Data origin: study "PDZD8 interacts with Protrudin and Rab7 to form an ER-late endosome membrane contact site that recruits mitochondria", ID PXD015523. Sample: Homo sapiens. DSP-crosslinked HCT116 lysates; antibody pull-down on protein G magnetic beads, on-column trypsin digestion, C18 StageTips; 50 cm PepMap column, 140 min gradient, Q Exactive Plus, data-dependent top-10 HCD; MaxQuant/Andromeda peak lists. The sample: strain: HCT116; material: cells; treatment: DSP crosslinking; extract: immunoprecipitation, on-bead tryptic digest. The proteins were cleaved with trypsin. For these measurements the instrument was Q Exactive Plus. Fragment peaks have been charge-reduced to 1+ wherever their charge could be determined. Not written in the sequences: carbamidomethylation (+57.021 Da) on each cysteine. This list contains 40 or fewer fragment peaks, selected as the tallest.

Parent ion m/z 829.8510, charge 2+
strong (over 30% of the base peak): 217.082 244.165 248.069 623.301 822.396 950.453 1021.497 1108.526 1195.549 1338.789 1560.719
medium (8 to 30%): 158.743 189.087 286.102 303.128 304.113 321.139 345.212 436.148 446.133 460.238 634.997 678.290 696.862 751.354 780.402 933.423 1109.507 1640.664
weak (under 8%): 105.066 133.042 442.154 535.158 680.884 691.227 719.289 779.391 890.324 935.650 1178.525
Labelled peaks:
| m/z | ion |
|---|---|
| 244.165 | y2 |
| 345.212 | y3 |
| 460.238 | y4 |
| 623.301 | y5 |
| 751.354 | y6 |
| 822.396 | y7 |
| 950.453 | y8 |
| 1021.497 | y9 |
| 1108.526 | y10 |
| 1195.549 | y11 |
| 678.290 | y12++ |
| 217.082 | b2 |
| 304.113 | b3 |
| 933.423 | y8-NH3 |
| 1178.525 | y11-NH3 |
| 286.102 | b3-H2O |
| 446.133 | b4-H2O |
| 691.227 | b7-H2O |
| 890.324 | b9-H2O |
| 189.087 | a2 |
| 248.069 | int SC |
| 133.042 | immonium C(cam) |
Interpretation: TDSCSSAQAQYDTPK
Reliability: 99%
Modifications: only the fixed ones; Precursor mass error: -0.9 ppm; Share of listed intensity explained: 75%; Bonds covered: 12 of 14; From protein: Discoidin, CUB and LCCL domain-containing protein 2 (DCBLD2, Q96PD2); Taxon: Homo sapiens; Residues whose order the peaks leave open: T1-D2, P14-K15